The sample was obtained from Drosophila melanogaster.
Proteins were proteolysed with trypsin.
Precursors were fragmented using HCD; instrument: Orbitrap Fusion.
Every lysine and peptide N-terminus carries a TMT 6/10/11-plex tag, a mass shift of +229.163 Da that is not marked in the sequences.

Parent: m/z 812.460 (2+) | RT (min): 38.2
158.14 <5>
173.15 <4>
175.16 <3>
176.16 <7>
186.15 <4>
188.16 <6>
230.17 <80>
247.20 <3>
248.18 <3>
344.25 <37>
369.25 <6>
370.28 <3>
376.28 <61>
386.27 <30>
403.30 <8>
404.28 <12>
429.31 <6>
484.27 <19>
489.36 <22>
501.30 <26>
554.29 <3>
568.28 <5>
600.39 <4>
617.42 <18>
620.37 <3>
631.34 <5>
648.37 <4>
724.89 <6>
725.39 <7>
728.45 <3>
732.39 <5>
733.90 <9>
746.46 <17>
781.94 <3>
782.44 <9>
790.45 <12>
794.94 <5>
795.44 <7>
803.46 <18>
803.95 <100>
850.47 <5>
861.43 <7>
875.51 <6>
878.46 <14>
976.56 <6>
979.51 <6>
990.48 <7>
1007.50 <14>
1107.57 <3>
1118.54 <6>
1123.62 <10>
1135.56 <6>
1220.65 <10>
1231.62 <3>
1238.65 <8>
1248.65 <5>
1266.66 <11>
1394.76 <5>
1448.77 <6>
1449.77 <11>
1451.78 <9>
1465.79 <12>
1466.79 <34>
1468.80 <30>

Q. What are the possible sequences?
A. RDFTEEQLK, firm

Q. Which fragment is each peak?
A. 230.17 (tag ion); 376.28 (y1+); 386.27 (b1+); 484.27 (b2-NH3+); 489.36 (y2+); 501.30 (b2+); 568.28 (b7++); 600.39 (y3-NH3+); 617.42 (y3+); 620.37 (a3+); 631.34 (b3-NH3+); 648.37 (b3+); 728.45 (y4-H2O+); 732.39 (b4-NH3+); 746.46 (y4+); 803.46 (precursor-H2O++); 803.95 (precursor-NH3++); 850.47 (a5+); 861.43 (b5-NH3+); 875.51 (y5+); 878.46 (b5+); 976.56 (y6+); 979.51 (a6+); 990.48 (b6-NH3+); 1007.50 (b6+); 1107.57 (a7+); 1118.54 (b7-NH3+); 1123.62 (y7+); 1135.56 (b7+); 1220.65 (a8+); 1231.62 (b8-NH3+); 1238.65 (y8+); 1248.65 (b8+)

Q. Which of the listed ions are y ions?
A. y1, y2, y3, y4, y5, y6, y7 and y8.

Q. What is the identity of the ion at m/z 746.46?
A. Ion y4+ is the peak at m/z 746.46: the last 4 residues (EQLK), charge 1+.

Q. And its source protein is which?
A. Muscle-specific protein 20 (Mp20, P14318), residues 143 to 151.